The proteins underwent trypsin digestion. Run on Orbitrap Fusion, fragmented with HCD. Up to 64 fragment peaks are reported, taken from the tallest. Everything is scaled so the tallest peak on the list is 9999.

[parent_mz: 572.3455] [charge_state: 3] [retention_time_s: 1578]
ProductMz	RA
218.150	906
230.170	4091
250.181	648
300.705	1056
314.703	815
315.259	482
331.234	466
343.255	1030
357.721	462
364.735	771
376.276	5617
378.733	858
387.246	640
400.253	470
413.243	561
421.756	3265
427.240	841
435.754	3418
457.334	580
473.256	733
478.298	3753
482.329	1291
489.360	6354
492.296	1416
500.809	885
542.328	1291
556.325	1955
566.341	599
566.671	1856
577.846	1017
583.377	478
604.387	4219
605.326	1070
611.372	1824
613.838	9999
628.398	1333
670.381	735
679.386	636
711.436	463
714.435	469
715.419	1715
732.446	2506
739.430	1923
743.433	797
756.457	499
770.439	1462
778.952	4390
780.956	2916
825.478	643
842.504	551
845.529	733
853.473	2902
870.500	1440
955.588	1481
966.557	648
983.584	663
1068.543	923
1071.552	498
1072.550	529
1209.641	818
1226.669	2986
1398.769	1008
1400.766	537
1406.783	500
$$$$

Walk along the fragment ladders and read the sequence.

The 3+ precursor ion, m/z 572.3455, has neutral mass 1714.015 Da.

Series: y; read from: C-terminus; start: water plus a proton (19.018):
y1 376.276: +357.258 = K(+229.16)
y2 489.360: +113.084 = L/I
y3 604.387: +115.027 = D
y4 732.446: +128.059 = Q
y5 845.529: +113.083 = L/I
The whole peptide (MH+) lies 869.49 above the last y ion, matching a gap, left open

Starting from a proton (1.007), the b series reads from the N-terminus:
b1 343.255: +342.248 = L/I with the terminal +229.16
b3 628.398: +285.143 = perhaps E + R, or V + W (order unknown)
b4 756.457: +128.059 = Q
b5 870.500: +114.043 = N
b6 983.584: +113.084 = L/I
b8 1226.669: +243.085 = perhaps D + Q, or E + N, or G + W (order unknown)
Subtract the last b ion from the whole peptide (MH+, less water): 470.34 = perhaps K(+229.16) + L/I (order unknown)

The steps fix (+229.16)-L<285.143>QNLQDLK(+229.16), where a mass stands for residues that they leave open. Each L may be isoleucine.

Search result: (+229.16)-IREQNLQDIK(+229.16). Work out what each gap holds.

285.143 = RE (calculated 285.144)
The whole peptide comes to 1714.014 Da, against 1714.015 measured.

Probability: 99%
Marked peaks: 230.170 is cleaved tag, 250.181 is b2++, 314.703 is b3++, 315.259 is a1, 343.255 is b1, 357.721 is y4-H2O++, 376.276 is y1, 378.733 is b4++, 427.240 is b5-NH3++, 435.754 is b5++, 482.329 is b2-NH3, 489.360 is y2, 492.296 is b6++, 556.325 is b7++, 566.341 is precursor-H2O+++, 566.671 is precursor-NH3+++, 604.387 is y3, 605.326 is b8-NH3++, 611.372 is b3-NH3, 613.838 is b8++, 628.398 is b3, 670.381 is b9++, 714.435 is y4-H2O, 715.419 is y4-NH3, 732.446 is y4, 739.430 is b4-NH3, 756.457 is b4, 842.504 is a5, 845.529 is y5, 853.473 is b5-NH3, 870.500 is b5, 955.588 is a6, 966.557 is b6-NH3, 983.584 is b6, 1209.641 is b8-NH3, 1226.669 is b8